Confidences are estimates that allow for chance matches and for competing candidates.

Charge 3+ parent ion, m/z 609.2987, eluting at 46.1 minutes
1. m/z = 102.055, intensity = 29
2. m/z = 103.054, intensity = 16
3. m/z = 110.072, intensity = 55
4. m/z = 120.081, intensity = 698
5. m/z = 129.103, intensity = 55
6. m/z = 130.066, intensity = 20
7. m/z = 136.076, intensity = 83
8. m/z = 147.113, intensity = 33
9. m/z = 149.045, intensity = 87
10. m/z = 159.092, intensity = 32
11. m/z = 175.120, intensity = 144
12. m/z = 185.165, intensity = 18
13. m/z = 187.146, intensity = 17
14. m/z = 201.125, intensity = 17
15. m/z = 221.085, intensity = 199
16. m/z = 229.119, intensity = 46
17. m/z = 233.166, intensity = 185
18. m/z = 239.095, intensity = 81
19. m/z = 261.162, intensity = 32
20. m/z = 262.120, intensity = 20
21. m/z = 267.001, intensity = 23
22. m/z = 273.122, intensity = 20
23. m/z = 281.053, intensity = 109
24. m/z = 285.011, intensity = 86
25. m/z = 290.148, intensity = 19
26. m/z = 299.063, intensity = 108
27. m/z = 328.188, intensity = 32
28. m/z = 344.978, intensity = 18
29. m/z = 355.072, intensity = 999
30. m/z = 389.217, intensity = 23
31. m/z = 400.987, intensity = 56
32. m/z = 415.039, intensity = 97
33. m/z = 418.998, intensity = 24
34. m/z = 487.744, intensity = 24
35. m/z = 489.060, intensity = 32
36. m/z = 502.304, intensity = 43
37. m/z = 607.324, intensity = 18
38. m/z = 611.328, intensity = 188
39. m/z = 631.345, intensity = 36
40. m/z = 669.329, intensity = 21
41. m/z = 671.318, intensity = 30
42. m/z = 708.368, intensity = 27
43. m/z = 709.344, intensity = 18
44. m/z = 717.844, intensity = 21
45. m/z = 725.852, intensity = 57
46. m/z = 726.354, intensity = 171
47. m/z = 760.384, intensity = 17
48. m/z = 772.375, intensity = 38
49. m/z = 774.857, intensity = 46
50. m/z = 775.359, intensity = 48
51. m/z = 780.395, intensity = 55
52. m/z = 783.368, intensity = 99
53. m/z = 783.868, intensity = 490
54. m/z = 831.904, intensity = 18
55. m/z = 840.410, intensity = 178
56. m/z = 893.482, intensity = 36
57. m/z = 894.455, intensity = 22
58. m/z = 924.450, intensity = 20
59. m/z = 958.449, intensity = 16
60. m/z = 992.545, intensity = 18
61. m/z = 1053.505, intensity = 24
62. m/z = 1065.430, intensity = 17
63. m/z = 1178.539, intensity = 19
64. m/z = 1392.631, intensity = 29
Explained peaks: 175.120 (y1); 290.148 (y2); 389.217 (y3); 502.304 (y4); 631.345 (y5); 760.384 (y6); 725.852 (y11++); 783.368 (y12++); 261.162 (b2); 273.122 (y2-NH3); 774.857 (y12-NH3++); 233.166 (a2); 328.188 (LVD internal); 102.055 (Imm-E); 120.081 (Imm-F); 136.076 (Imm-Y); 775.359 (y12-NH3++ 13C)
Top candidate: FLDNQREYEELVDR
Conf.: 0.99
Alternative assignments: none in contention
Modified residues: none
Elemental formula: C79H120N22O28
Share of listed intensity explained: 30%
Backbone bonds with an ion: 8 of 13
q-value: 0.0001
Taxon: Saccharomyces cerevisiae

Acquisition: The sample was sourced from Saccharomyces cerevisiae. Experimental condition: material: mitochondria; genotype: fmp40 deletion; method: Orbitrap Exploris 480, DDA positive mode. Proteolysis was carried out with trypsin. The fragmentation method was HCD.